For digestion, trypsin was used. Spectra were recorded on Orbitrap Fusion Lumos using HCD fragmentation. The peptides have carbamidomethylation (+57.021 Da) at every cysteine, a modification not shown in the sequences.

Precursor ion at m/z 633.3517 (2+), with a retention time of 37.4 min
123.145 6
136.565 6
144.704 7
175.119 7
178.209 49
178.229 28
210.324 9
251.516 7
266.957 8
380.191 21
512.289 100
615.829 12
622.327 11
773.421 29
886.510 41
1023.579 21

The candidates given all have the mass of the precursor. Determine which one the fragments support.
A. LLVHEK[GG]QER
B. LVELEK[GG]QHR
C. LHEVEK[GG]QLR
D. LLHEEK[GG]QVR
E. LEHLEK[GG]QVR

Candidate E, LEHLEK[GG]QVR. The matched b and y ions number 1 for A, 1 for B, 3 for C, 3 for D and 7 for E.

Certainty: 99%
Fragment annotation: y1 = 175.12 | b3 = 380.19 | y7²⁺ = 512.29 | b5 = 622.33 | y5 = 773.42 | y6 = 886.51 | y7 = 1023.58